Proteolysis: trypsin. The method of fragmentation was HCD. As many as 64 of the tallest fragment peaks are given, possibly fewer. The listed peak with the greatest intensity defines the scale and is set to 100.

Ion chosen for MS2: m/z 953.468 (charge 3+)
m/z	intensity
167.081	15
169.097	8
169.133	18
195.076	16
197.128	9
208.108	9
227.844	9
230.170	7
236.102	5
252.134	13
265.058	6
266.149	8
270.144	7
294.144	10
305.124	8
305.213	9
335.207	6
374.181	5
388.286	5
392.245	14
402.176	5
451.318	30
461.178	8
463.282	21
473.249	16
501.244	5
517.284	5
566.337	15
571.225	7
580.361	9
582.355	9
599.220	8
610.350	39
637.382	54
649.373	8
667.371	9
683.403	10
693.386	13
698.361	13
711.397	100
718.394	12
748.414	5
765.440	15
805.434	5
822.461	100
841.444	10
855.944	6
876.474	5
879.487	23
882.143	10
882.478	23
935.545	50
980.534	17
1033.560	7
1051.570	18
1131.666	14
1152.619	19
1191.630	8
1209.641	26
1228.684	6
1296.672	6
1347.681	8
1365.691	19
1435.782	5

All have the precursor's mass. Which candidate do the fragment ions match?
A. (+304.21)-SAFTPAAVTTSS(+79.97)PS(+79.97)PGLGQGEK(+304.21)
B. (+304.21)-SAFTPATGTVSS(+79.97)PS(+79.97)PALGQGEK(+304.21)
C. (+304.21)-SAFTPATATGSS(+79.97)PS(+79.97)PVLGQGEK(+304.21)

Choose C, (+304.21)-SAFTPATATGSS(+79.97)PS(+79.97)PVLGQGEK(+304.21).

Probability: 98%
Assignments: 169.10 -> int(PA), 169.13 -> int(PV-CO), 197.13 -> int(PV), 252.13 -> int(TPA-H2O), 265.06 -> int(S(+79.97)P), 270.14 -> int(TPA), 305.21 -> whole tag, 392.25 -> b_1, 451.32 -> y_1, 461.18 -> int(PS(+79.97)PV), 463.28 -> b_2, 566.34 -> y_8++, 580.36 -> y_2, 582.36 -> a_3, 610.35 -> b_3, 637.38 -> y_3, 649.37 -> y_10-H3PO4++, 683.40 -> a_4, 693.39 -> b_4-H2O, 698.36 -> y_10++, 711.40 -> b_4, 748.41 -> y_4-NH3, 765.44 -> y_4, 805.43 -> y_5-NH3, 822.46 -> y_5, 879.49 -> b_6, 935.55 -> y_6, 980.53 -> b_7, 1033.56 -> b_8-H2O, 1051.57 -> b_8, 1131.67 -> y_8, 1152.62 -> b_9, 1191.63 -> b_10-H2O, 1209.64 -> b_10, 1296.67 -> b_11, 1365.69 -> b_12-H3PO4